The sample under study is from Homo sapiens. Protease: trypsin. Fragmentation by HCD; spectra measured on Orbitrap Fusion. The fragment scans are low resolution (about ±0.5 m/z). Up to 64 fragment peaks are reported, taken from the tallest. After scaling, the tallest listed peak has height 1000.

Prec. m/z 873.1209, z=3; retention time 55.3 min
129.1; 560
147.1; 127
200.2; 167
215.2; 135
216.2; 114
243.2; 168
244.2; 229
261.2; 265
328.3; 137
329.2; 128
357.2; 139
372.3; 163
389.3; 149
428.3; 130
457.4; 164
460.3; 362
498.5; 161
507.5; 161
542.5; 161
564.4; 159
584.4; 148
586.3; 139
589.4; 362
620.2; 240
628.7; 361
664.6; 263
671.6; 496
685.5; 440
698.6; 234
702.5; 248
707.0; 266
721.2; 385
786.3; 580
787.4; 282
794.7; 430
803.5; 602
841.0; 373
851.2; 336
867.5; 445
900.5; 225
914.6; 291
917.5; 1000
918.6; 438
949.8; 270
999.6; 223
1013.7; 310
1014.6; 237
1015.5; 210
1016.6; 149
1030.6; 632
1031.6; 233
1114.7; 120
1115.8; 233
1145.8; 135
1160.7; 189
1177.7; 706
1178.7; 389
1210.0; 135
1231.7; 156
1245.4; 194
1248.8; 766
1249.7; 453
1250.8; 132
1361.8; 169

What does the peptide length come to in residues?
It contains 23 residues.

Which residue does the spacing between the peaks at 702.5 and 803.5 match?
With a residue mass of 101.0, threonine (T) matches the gap of 101.0.

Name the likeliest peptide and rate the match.
#1 KAQEEEAKVNEIAFINTLEAQNK | near certain

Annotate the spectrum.
129.1 y1-H2O, 147.1 y1, 200.2 b2, 243.2 y2-H2O, 244.2 y2-NH3, 261.2 y2, 328.3 b3, 372.3 y3-NH3, 389.3 y3, 457.4 b4, 460.3 y4, 507.5 b9++, 564.4 b10++, 586.3 b5, 589.4 y5, 628.7 b11++, 685.5 b12++, 702.5 y6, 721.2 b13++ or y19+++, 786.3 b7, 787.4 b7 isotope, 794.7 b14++, 803.5 y7, 851.2 b15++, 867.5 parent-H2O+++, 900.5 y8-NH3, 914.6 b8, 917.5 y8, 918.6 y8 isotope, 949.8 b17-H2O++, 1013.7 b9, 1014.6 b9 isotope, 1030.6 y9, 1031.6 y9 isotope, 1145.8 y20++, 1160.7 y10-NH3, 1177.7 y10, 1178.7 y10 isotope, 1210.0 y21++, 1231.7 y11-NH3, 1245.4 y22++, 1248.8 y11, 1249.7 y11 isotope, 1361.8 y12